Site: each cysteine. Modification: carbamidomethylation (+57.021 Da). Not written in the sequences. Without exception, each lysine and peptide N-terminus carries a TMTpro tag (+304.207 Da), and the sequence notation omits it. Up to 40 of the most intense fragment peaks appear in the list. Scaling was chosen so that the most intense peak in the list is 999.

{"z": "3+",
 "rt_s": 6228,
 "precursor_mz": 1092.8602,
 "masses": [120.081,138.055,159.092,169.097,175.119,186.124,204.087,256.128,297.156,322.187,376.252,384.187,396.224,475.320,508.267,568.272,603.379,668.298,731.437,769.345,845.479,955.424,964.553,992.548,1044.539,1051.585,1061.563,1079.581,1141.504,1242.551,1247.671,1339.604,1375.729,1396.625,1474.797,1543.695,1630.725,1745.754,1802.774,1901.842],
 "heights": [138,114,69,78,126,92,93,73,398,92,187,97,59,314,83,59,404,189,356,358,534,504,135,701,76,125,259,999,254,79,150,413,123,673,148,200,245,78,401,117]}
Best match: AVQQNFSPAQVGDSFGPTWWTCWFR
Reliability: firm, 99%
Runners-up: none
Cleavages seen: 23 of 24
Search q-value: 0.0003
Taxon: Rattus norvegicus
Observed mass: 3275.559 Da
Identified fragments: 175.119: y1, 322.187: y2, 508.267: y3, 668.298: y4, 769.345: y5, 955.424: y6, 1141.504: y7, 1242.551: y8, 1339.604: y9, 1396.625: y10, 1543.695: y11, 1630.725: y12, 1745.754: y13, 1802.774: y14, 1901.842: y15, 376.252: b1, 475.320: b2, 603.379: b3, 731.437: b4, 845.479: b5, 992.548: b6, 1079.581: b7, 1247.671: b9, 1375.729: b10, 1474.797: b11, 1061.563: b7-H2O, 964.553: a6, 1051.585: a7, 169.097: internal PA, 256.128: internal SPA, 297.156: internal PAQ, 384.187: internal SPAQ, 396.224: internal PAQV, 568.272: internal PAQVGD, 120.081: imm. F, 159.092: imm. W

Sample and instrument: Organism(s): Rattus norvegicus. The sample: material: hippocampus; time: young adult (8 weeks old at start); tmt mix: ethanol gavage and water gavage rats; fraction: 18. Digest: trypsin. Acquisition was done on Q Exactive HF.